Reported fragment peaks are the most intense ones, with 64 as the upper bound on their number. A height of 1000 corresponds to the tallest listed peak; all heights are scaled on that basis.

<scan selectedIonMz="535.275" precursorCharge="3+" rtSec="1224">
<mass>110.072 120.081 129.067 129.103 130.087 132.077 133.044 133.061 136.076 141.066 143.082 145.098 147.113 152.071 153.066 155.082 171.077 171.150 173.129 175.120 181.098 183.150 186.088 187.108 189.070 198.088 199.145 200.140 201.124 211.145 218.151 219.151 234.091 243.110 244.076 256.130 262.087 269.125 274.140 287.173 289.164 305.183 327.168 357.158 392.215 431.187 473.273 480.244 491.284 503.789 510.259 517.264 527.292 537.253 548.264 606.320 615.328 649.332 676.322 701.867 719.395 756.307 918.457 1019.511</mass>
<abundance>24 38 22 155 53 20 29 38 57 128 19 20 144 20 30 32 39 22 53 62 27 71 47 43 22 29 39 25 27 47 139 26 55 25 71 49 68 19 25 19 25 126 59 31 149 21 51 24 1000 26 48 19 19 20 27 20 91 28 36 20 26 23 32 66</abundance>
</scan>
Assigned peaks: 175.120 -> y1 +R, 289.164 -> y2 +N, 548.264 -> y4 +C[+57.0215]V, 676.322 -> y5 +Q, 918.457 -> y7 +GK[+57.0215], 1019.511 -> y8 +T, 510.259 -> y8^2, 615.328 -> y10^2 +PL, 262.087 -> b2 +C[+57.0215]T, 606.320 -> y10-H2O^2, 244.076 -> b2-H2O, 357.158 -> b3-H2O, 649.332 -> b11-H2O^2, 133.044 -> a1, 234.091 -> a2
Peptide: C[+57.0215]TLPLTGK[+57.0215]QC[+57.0215]VNR
Confidence in the match: favoured
Could also be: none in contention
Precursor neutral mass: 1602.803 Da

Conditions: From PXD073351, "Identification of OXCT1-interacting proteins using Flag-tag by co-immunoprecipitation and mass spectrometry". This one is from Homo sapiens. Protease for the digest: trypsin. Acquired on Q Exactive HF-X with HCD.